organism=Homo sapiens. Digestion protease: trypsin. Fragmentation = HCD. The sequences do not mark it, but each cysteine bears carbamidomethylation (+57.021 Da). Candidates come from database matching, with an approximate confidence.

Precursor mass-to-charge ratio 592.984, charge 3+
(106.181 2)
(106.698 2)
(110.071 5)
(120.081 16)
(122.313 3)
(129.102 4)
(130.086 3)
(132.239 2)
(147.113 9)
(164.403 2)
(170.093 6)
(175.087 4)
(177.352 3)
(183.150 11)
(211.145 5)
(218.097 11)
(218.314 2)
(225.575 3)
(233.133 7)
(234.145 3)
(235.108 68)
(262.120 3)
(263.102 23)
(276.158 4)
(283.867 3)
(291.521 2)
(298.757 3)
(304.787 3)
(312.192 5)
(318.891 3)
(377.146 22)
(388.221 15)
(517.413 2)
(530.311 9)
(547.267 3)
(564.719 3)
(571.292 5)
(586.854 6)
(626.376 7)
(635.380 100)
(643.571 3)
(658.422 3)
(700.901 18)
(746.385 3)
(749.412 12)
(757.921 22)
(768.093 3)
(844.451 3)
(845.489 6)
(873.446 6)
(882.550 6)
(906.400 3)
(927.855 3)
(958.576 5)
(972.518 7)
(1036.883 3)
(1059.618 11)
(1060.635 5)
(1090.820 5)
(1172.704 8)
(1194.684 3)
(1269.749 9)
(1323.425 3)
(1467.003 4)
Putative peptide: DFNMPLTISRITPGSK
Confidence: near certain, 99%
Not ruled out: none
PTMs: none
Calculated monoisotopic mass: 1775.9240 Da
Cleavages seen: 10 of 15
From protein: LIM domain-binding protein 3 (LDB3, O75112)
Order not fixed by the main ion series: D1-F2, S9-T12, P13-G14
Peaks accounted for:
(106.181 2) <unassigned>
(106.698 2) <unassigned>
(110.071 5) <unassigned>
(120.081 16) <Imm-F>
(122.313 3) <unassigned>
(129.102 4) <y(1)-H2O>
(130.086 3) <y(1)-NH3>
(132.239 2) <unassigned>
(147.113 9) <y(1)>
(164.403 2) <unassigned>
(170.093 6) <unassigned>
(175.087 4) <unassigned>
(177.352 3) <unassigned>
(183.150 11) <internal PL-CO>
(211.145 5) <internal PL>
(218.097 11) <unassigned>
(218.314 2) <unassigned>
(225.575 3) <unassigned>
(233.133 7) <unassigned>
(234.145 3) <y(2)>
(235.108 68) <a(2)>
(262.120 3) <internal FN>
(263.102 23) <b(2)>
(276.158 4) <unassigned>
(283.867 3) <unassigned>
(291.521 2) <unassigned>
(298.757 3) <unassigned>
(304.787 3) <unassigned>
(312.192 5) <internal PLT>
(318.891 3) <unassigned>
(377.146 22) <b(3)>
(388.221 15) <y(4)>
(517.413 2) <unassigned>
(530.311 9) <y(10)(2+)>
(547.267 3) <unassigned>
(564.719 3) <unassigned>
(571.292 5) <unassigned>
(586.854 6) <y(11)(2+)>
(626.376 7) <y(12)-H2O(2+)>
(635.380 100) <y(12)(2+)>
(643.571 3) <unassigned>
(658.422 3) <unassigned>
(700.901 18) <y(13)(2+)>
(746.385 3) <unassigned>
(749.412 12) <y(14)-NH3(2+)>
(757.921 22) <y(14)(2+)>
(768.093 3) <unassigned>
(844.451 3) <unassigned>
(845.489 6) <y(8)>
(873.446 6) <unassigned>
(882.550 6) <unassigned>
(906.400 3) <unassigned>
(927.855 3) <unassigned>
(958.576 5) <y(9)>
(972.518 7) <unassigned>
(1036.883 3) <unassigned>
(1059.618 11) <y(10)>
(1060.635 5) <unassigned>
(1090.820 5) <unassigned>
(1172.704 8) <y(11)>
(1194.684 3) <unassigned>
(1269.749 9) <y(12)>
(1323.425 3) <unassigned>
(1467.003 4) <unassigned>